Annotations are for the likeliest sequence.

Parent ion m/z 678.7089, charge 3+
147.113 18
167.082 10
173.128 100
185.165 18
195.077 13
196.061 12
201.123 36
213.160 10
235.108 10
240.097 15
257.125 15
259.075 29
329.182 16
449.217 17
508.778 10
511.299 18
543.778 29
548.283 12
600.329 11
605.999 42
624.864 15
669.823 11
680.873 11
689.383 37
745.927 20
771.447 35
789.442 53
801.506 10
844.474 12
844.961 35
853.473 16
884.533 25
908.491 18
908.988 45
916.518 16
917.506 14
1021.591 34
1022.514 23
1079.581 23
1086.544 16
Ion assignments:
y7	771.447
y8 +L	884.533
y9 +H	1021.591
y9^2+	511.299
y11^2+ +NI	624.864
y12^2+ +E	689.383
y13^2+ +I	745.927
y14^2+ +S	789.442
y15^2+ +Q	853.473
y16^2+ +Q	917.506
b2 +TV	201.123
b3 +Q	329.182
y12-NH3^2+	680.873
y15-H2O^2+	844.474
y15-NH3^2+	844.961
y16-H2O^2+	908.491
y16-NH3^2+	908.988
a2	173.128
int. QQ	257.125
Suggested sequence: TVQQSIENIHLNAALLNR (0.99)
Formula: C87H148N28O28 | Precursor mass error: +1.5 ppm | Backbone bonds with an ion: 9 of 17 | Neutral mass: 2033.105 Da | Order not shown by the fragments: T1-V2, N8-I9, N12-R18

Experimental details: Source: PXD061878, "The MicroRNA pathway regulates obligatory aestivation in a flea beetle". The sample was obtained from Psylliodes chrysocephalus. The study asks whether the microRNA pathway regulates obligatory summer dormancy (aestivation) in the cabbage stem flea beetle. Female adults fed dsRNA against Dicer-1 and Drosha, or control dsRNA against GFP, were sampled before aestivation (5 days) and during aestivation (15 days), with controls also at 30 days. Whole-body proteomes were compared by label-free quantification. The sample: material: whole body, adult females (pool of 4). Digestion of the proteins employed trypsin. Spectra were recorded on Q Exactive using HCD fragmentation.